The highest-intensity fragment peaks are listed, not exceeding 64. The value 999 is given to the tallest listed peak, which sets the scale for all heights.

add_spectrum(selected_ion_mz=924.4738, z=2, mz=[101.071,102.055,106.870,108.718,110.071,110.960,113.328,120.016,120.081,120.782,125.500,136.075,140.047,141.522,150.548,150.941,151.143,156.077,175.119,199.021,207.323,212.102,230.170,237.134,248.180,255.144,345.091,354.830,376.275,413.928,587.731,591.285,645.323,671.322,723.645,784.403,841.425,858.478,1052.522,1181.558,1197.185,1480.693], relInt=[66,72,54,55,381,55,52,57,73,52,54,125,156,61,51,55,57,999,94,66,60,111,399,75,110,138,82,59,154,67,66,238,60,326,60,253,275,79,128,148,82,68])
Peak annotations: {"y1": 156.077, "whole tag": 230.170, "imm H": 110.071, "b3": 671.322, "b5": 841.425, "b4": 784.403, "b8": 1181.558, "y2": 255.144, "b7": 1052.522, "imm Y": 136.075, "int PN": 212.102, "y2-H2O": 237.134, "imm E": 102.055, "b11": 1480.693}
Candidate: [+229.1629]-YYDLGPNEIGELVH (confidence 99%)
Modifications: a TMT 6/10/11-plex tag on the N-terminus
Chemical formula: C82[13C]4H127N18[15N]O26
Calculated mass: 1846.9304 Da
Explained intensity: 62%
Bond coverage: 8 of 13
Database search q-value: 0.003
Protein: U5 small nuclear ribonucleoprotein 200 kDa helicase (NEMVEDRAFT_v1g158557, A7RH22)
Location: 1153-1166
Taxon: Nematostella vectensis
Observed mass: 1846.933 Da

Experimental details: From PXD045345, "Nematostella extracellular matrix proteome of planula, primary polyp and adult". The sample analysed here came from Nematostella vectensis. Proteolysis: trypsin. The measurements were made on Q Exactive.